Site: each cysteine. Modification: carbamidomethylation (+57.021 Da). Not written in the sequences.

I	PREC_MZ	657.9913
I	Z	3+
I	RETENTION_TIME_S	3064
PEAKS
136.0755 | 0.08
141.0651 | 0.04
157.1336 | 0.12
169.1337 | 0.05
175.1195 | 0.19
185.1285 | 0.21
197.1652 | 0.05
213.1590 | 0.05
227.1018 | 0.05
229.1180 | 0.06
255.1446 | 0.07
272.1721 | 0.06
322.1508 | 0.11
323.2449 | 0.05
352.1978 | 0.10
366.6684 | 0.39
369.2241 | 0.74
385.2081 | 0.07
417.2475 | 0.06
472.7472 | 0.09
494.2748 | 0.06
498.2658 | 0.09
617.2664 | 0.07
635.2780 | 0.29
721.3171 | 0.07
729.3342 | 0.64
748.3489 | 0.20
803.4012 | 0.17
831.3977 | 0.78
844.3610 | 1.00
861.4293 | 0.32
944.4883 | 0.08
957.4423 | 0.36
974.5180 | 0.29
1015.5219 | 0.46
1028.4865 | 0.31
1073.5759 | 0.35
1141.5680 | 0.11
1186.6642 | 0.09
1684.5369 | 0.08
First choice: PSHPSEPVLAIDACEPPR
Chance of being right: 0.99
Other candidates: none
Chemical formula: C85H134N24O28S | Monoisotopic mass: 1970.9520 Da | Error: +0.0 ppm | Cleavages seen: 12 of 17 | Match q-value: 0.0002 | Protein match: Titin (Ttn, A2ASS6) | Neutral mass: 1970.952 Da
Fragment matches:
175.1195,y1
272.1721,y2
369.2241,y3
498.2658,y4
729.3342,y6
844.3610,y7
957.4423,y8
1028.4865,y9
1141.5680,y10
322.1508,b3
635.2780,b6
366.6684,b7 2+
831.3977,b8
944.4883,b9
472.7472,b9 2+
1015.5219,b10
255.1446,y2-NH3
352.1978,y3-NH3
617.2664,b6-H2O
803.4012,a8
157.1336,internal LA-CO
185.1285,internal LA
213.1590,internal VL
227.1018,internal EP
229.1180,internal ID

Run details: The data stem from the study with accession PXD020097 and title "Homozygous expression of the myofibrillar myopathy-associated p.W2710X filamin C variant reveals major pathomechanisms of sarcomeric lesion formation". Taxonomy: Mus musculus. Recorded for this sample: material: soleus muscle fiber sarcoplasm, laser-microdissected; extract: tryptic digest. Enzymatic digestion was performed using trypsin. Which instrument? Q Exactive.